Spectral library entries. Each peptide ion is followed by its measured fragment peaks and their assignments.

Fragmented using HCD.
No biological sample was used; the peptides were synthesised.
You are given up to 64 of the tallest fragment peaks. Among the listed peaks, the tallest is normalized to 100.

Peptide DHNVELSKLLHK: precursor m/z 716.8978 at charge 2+
110.071 : 39 <H immonium>, 112.086 : 6, 120.081 : 18, 129.102 : 50 <y1-H2O>
130.086 : 8 <y1-NH3>, 136.076 : 15, 147.113 : 15 <y1>, 155.081 : 4
156.076 : 12, 159.091 : 8, 166.061 : 6, 173.092 : 9
175.119 : 21, 179.048 : 5, 183.076 : 5, 186.123 : 4 <int(NV-CO)>
199.107 : 9, 214.118 : 6 <int(NV)>, 225.100 : 20 <a2>, 226.119 : 7
231.097 : 9, 235.081 : 7 <b2-H2O>, 236.066 : 15, 250.119 : 12
251.150 : 11 <int(LH)>, 252.109 : 11 <int(HN)>, 253.093 : 100 <b2>, 262.088 : 5
266.161 : 18 <y2-H2O>, 272.173 : 9, 278.113 : 9, 280.100 : 5
284.173 : 29 <y2>, 338.170 : 18, 343.157 : 8, 349.126 : 11 <b3-H2O>
363.166 : 6, 367.134 : 39 <b3>, 397.257 : 9 <y3>, 438.212 : 6 <a4>
442.212 : 5, 456.248 : 5 <int(NVEL)>, 466.208 : 13 <b4>, 472.272 : 5
510.341 : 8 <y4>, 553.334 : 6, 579.362 : 6, 586.342 : 5
594.331 : 9, 595.234 : 14, 652.415 : 21, 699.373 : 8
708.340 : 8 <b6>, 750.460 : 4, 766.453 : 5, 784.461 : 8
803.483 : 4, 821.489 : 7, 838.543 : 8 <y7>, 967.607 : 10 <y8>
1066.670 : 10 <y9>, 1071.549 : 6, 1180.712 : 10 <y10>, 1199.623 : 5
ID confidence: almost certain

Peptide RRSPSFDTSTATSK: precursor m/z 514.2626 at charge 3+
101.071 : 9, 110.071 : 16, 120.081 : 20 <F immonium>, 129.102 : 55 <y1-H2O>
130.086 : 32 <y1-NH3>, 147.113 : 36 <y1>, 157.134 : 22, 159.076 : 5
171.077 : 7, 185.128 : 7, 200.102 : 6, 216.134 : 12 <y2-H2O>
234.145 : 40 <y2>, 284.158 : 6, 313.188 : 6, 315.203 : 5
335.193 : 14 <y3>, 352.203 : 5, 412.255 : 32, 412.717 : 12
415.204 : 10 <b7-NH3++>, 423.714 : 100 <b7++>, 428.252 : 11, 447.184 : 5
474.240 : 9 <b8++>, 486.247 : 5, 486.744 : 8, 495.253 : 6
502.253 : 6, 503.755 : 5, 508.260 : 12 <p-H2O+++>, 508.749 : 10 <b9-H2O++>
517.758 : 18 <b9++>, 525.302 : 10, 544.784 : 14, 546.266 : 17
549.284 : 5, 550.761 : 7, 554.279 : 24, 559.273 : 33 <b10-H2O++>
567.304 : 13 <b5-NH3>, 567.783 : 8, 568.280 : 48 <b10++>, 581.788 : 9
589.799 : 36, 594.795 : 7 <b11-H2O++>, 603.797 : 40 <b11++>, 618.309 : 6
631.812 : 5, 632.313 : 23, 640.325 : 24, 643.344 : 13
645.313 : 25 <b12-H2O++>, 654.320 : 15 <b12++>, 675.827 : 5, 683.841 : 10
688.835 : 8 <b13-H2O++>, 695.352 : 8 <y7>, 697.837 : 8 <b13++>, 706.840 : 11
714.377 : 17, 825.415 : 6, 829.394 : 7 <b7-NH3>, 861.439 : 8
ID confidence: almost certain

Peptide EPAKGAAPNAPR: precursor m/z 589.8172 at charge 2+
129.102 : 18, 181.097 : 2, 199.108 : 3 <a2>, 200.139 : 12 <int(AK)>
209.092 : 3 <b2-H2O>, 227.102 : 2 <b2>, 252.134 : 2, 255.145 : 3 <y2-NH3>
272.171 : 3 <y2>, 280.128 : 2 <b3-H2O>, 297.154 : 1 <int(GAAP)>, 297.192 : 2 <int(PAK)>
328.198 : 2 <int(AKGA)>, 343.208 : 1 <y3>, 399.234 : 1, 408.225 : 2 <b4-H2O>
432.738 : 1 <y9-NH3++>, 441.251 : 11 <y9++>, 447.234 : 3, 465.246 : 3 <b5-H2O>
476.770 : 5 <y10++>, 508.287 : 2, 525.296 : 9 <y11++>, 536.283 : 4 <b6-H2O>
537.279 : 2 <y5-NH3>, 554.304 : 22, 571.807 : 2, 572.302 : 3
579.325 : 2, 580.812 : 100 <p-H2O++>, 607.321 : 4 <b7-H2O>, 625.341 : 14
696.378 : 10 <y7>, 753.400 : 51 <y8>, 881.495 : 6 <y9>, 889.448 : 1 <b10-H2O>
952.531 : 6 <y10>
ID confidence: almost certain